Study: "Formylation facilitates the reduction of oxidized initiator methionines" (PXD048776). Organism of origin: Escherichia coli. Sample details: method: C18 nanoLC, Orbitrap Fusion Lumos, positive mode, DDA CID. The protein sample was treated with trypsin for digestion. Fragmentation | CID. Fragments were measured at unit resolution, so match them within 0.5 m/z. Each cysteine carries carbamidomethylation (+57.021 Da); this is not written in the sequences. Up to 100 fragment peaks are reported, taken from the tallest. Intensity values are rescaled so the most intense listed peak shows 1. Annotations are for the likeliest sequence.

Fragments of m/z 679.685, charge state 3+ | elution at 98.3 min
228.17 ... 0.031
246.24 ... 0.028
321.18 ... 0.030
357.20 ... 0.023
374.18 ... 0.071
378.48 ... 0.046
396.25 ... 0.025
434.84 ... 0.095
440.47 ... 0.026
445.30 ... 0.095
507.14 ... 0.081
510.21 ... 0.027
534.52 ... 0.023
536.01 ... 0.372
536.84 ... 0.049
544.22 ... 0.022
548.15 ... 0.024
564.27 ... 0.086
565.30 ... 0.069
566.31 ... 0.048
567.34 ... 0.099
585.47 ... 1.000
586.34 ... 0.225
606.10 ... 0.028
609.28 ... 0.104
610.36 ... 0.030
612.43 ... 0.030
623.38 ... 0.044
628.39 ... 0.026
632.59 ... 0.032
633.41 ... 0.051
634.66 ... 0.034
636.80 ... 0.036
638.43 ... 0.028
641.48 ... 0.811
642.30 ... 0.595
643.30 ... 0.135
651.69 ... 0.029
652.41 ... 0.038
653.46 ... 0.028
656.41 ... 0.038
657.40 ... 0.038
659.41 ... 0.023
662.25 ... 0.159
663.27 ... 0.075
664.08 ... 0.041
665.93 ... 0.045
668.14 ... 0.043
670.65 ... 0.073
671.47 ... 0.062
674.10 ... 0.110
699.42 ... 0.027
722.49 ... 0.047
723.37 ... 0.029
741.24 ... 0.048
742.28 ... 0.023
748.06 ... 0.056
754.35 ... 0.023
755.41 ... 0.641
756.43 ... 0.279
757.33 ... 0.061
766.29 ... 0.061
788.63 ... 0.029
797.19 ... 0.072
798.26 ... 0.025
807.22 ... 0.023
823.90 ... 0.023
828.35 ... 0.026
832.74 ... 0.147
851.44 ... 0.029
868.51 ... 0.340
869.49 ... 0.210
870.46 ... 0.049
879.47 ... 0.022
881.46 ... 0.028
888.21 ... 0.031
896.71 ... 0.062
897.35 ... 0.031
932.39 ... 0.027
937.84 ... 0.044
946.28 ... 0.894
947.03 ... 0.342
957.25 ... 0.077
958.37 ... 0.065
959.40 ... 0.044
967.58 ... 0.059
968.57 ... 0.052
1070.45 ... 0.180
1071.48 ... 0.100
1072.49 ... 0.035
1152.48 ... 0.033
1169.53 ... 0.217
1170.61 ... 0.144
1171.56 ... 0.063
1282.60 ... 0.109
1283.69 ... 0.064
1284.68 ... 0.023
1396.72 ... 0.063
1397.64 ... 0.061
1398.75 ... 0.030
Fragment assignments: [(246.24, "y2"), (374.18, "y3"), (445.30, "y4"), (641.48, "y6"), (755.41, "y7"), (868.51, "y8"), (434.84, "y8(2+)"), (967.58, "y9"), (722.49, "y13(2+)"), (507.14, "b4"), (741.24, "b6"), (828.35, "b7"), (1070.45, "b9"), (536.01, "b9(2+)"), (1169.53, "b10"), (585.47, "b10(2+)"), (1282.60, "b11"), (1396.72, "b12"), (832.74, "b15(2+)"), (946.28, "b17(2+)"), (228.17, "y2-H2O"), (357.20, "y3-NH3"), (623.38, "y6-H2O"), (742.28, "b6 13C"), (756.43, "y7 13C"), (869.49, "y8 13C"), (1071.48, "b9 13C"), (1170.61, "b10 13C"), (1283.69, "b11 13C"), (1397.64, "b12 13C")]
Hits:
* M[Oxidation]EMVSFSELVLNPVAQVK (60%)
* MEM[Oxidation]VSFSELVLNPVAQVK (40%)